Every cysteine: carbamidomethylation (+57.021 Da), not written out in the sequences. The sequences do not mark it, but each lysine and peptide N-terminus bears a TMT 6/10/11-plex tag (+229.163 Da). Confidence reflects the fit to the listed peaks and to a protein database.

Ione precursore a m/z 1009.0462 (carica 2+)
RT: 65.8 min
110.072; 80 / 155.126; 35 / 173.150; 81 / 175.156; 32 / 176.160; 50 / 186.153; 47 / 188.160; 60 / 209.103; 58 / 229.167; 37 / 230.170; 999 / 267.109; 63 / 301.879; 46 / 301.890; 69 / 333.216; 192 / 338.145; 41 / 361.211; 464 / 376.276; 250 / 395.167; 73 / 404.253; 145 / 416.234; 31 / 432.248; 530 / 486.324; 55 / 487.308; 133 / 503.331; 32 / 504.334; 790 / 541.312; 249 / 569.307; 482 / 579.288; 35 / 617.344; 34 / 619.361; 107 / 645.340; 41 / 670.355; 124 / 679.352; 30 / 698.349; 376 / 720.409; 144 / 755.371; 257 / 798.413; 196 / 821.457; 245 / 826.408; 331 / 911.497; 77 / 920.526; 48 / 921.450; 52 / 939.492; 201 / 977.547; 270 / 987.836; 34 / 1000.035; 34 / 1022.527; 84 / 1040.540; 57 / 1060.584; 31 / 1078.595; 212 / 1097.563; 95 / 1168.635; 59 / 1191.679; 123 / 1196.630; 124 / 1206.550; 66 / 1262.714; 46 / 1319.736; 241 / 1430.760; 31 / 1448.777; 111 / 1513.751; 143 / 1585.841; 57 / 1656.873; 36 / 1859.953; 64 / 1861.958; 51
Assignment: MAHEGALTGVTTDQK, probability 0.99
Elemental formula: C80[13C]8H147N21[15N]2O28S
Mass error: +3.1 ppm
Matched intensity: 90%
From protein: Titin (Ttn, A2ASS6)
Protein positions: 1828-1842
Precursor neutral mass: 2016.078 Da
Residues the ladder does not order: none
Labelled peaks: 110.072 imm. H, 209.103 internal AH, 230.170 cleaved tag, 267.109 internal HE, 333.216 a1, 338.145 internal AHE, 361.211 b1, 376.276 y1, 395.167 internal AHEG, 404.253 a2, 432.248 b2, 486.324 y2-H2O, 487.308 y2-NH3, 504.334 y2, 541.312 a3, 569.307 b3, 619.361 y3, 670.355 a4, 698.349 b4, 720.409 y4, 755.371 b5, 798.413 a6, 821.457 y5, 826.408 b6, 911.497 a7, 920.526 y6, 939.492 b7, 977.547 y7, 1000.035 precursor-H2O 2+, 1022.527 b8-H2O, 1040.540 b8, 1060.584 y8-H2O, 1078.595 y8, 1097.563 b9, 1168.635 a10, 1191.679 y9, 1196.630 b10, 1262.714 y10, 1319.736 y11, 1430.760 y12-H2O, 1448.777 y12, 1513.751 b13, 1585.841 y13, 1656.873 y14

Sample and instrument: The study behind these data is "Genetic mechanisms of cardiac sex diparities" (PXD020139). The sample was sourced from Mus musculus. Sample details: material: heart; mixed conditions: sexes and strains or genotypes in one TMT set; fraction: 3. Digestion was done with trypsin. Acquisition details: instrument Q Exactive HF, fragmentation HCD.